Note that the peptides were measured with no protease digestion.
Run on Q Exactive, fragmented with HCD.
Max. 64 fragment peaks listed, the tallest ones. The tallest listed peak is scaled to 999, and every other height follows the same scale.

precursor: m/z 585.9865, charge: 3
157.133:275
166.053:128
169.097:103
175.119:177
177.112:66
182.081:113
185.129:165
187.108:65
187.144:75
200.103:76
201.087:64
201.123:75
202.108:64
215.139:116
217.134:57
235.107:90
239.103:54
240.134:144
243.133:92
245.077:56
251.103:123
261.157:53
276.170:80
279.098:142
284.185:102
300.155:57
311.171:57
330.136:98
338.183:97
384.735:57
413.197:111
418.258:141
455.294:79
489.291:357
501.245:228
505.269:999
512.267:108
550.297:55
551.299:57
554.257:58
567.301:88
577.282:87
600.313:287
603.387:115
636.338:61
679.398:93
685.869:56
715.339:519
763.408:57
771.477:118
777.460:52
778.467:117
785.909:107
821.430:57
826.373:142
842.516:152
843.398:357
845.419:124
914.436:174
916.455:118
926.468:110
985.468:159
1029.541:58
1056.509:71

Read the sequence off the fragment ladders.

Precursor m/z 585.9865 at 3+ works out to 1754.938 Da neutral mass.

y ions read from the C-terminal end; the starting point is water plus a proton (19.018):
y1 175.119: +156.101 = R
y2 338.183: +163.064 = Y
y3 501.245: +163.062 = Y
y4 600.313: +99.068 = V
y5 715.339: +115.026 = D
y6 843.398: +128.059 = Q
y7 914.436: +71.038 = A
y8 985.468: +71.032 = A
y9 1056.509: +71.041 = A
What is left from the last y ion to MH+: 699.44 = an unassigned stretch

b ladder (N-terminus first), start = proton (1.007):
b2 276.170: +275.163 = a gap that fits F + K (order open)
b? 603.387: +327.217 = an unassigned stretch
b? 771.477: +168.090 = a gap that fits A + P (order open)
b? 842.516: +71.039 = A

Across the two ladders, b 603.387 to the complement of y 1056.509: 97.06 = P

Sequence with mass gaps: [275.163][327.217]PAAAQDVYYR.

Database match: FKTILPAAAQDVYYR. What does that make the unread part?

Gap 275.163 -> FK (275.163)
Gap 327.217 -> TIL (327.216)
The peptide's calculated mass is 1754.936 Da.

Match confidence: 0.99
Explained peaks:
| m/z | ion |
|---|---|
| 715.339 | y5 |
| 843.398 | y6 |
| 600.313 | y4 |
| 501.245 | y3 |
| 175.119 | y1 |
| 914.436 | y7 |
| 985.468 | y8 |
| 842.516 | b8 |
| 240.134 | PAA internal |
| 826.373 | y6-NH3 |
| 771.477 | b7 |
| 603.387 | b5 |
| 413.197 | y6-H2O 2+ |
| 338.183 | y2 |
| 577.282 | y10 2+ |
| 276.170 | b2 |
| 1056.509 | y9 |
| 554.257 | PAAAQD internal |
| 311.171 | PAAA internal |